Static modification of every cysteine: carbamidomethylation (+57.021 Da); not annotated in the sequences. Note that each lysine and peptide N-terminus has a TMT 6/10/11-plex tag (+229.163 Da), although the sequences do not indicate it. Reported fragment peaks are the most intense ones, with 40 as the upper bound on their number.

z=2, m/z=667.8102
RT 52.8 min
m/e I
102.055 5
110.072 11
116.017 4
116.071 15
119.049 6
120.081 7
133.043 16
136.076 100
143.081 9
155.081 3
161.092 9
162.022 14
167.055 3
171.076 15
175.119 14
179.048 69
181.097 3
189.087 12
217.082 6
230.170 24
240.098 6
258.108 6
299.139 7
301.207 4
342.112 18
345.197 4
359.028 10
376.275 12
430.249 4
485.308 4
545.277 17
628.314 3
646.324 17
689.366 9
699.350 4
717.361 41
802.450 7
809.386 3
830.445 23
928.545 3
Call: AEDTAIYYC 0.50; alternatively AEDTALYYC 0.50
Mass alone cannot separate the I and L versions.
Neutral mass: 1333.606 Da
Assignments, assuming the first: Imm-Y 136.076; y1 179.048; b5 717.361; whole tag 230.170; b6 830.445; y2 342.112; b3 545.277; b4 646.324; Imm-C(cam) 133.043; internal DT-CO 189.087; a5 689.366; a6 802.450; internal DT 217.082; Imm-E 102.055; b1 301.207; b2 430.249; b5-H2O 699.350; b4-H2O 628.314

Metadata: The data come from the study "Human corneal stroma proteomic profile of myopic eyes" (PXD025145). Sample: Homo sapiens. Recorded for this sample: run type: fraction series; material: corneal stroma tissue (surgical lenticule); clinical group: myopia; tmt channels: low myopia (3 pools) and high myopia (3 pools); fraction: fraction 2. Proteolytic enzyme: trypsin. The instrument in this experiment was Q Exactive; ions were fragmented by HCD.